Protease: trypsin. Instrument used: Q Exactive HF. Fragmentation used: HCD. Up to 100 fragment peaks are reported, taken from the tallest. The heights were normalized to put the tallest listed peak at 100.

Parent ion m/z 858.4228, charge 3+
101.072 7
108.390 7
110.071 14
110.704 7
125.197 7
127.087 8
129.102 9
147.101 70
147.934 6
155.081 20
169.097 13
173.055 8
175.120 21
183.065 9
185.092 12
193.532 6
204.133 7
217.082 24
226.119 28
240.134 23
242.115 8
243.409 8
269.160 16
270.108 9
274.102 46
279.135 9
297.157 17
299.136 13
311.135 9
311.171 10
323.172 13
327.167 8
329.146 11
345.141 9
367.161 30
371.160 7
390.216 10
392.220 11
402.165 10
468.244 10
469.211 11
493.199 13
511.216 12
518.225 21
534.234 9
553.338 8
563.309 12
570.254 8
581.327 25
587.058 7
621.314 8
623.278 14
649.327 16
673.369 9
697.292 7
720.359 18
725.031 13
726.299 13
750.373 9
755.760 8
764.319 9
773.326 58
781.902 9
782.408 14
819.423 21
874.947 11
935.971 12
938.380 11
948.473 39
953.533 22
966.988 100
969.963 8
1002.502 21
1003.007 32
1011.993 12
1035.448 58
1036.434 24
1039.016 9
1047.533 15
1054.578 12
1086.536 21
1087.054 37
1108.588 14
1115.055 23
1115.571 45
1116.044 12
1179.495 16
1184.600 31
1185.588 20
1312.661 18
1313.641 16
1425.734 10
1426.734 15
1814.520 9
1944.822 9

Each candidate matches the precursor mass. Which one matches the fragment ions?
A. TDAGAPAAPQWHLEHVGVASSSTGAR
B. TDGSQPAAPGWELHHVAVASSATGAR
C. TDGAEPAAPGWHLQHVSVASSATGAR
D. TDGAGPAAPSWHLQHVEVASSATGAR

TDGAGPAAPSWHLQHVEVASSATGAR, option D. Matched b and y ions: 4 for A, 7 for B, 8 for C and 20 for D.

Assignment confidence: confident
Matched peaks: [(101.072, "immonium Q"), (110.071, "immonium H"), (175.120, "y1"), (217.082, "b2"), (226.119, "internal AGP"), (240.134, "internal PAA"), (274.102, "b3"), (297.157, "internal AGPA"), (327.167, "internal AAPS"), (345.141, "b4"), (402.165, "b5"), (570.254, "b7"), (621.314, "internal PSWHL"), (623.278, "b8-H2O"), (649.327, "y7"), (720.359, "y8"), (781.902, "y15²⁺"), (782.408, "y15²⁺ M+1"), (819.423, "y9"), (874.947, "y16²⁺"), (948.473, "y10"), (966.988, "y18²⁺"), (1002.502, "y19²⁺"), (1003.007, "y19²⁺ M+1"), (1047.533, "y11"), (1086.536, "y21²⁺"), (1115.055, "y22²⁺"), (1184.600, "y12"), (1312.661, "y13"), (1425.734, "y14"), (1426.734, "y14 M+1")]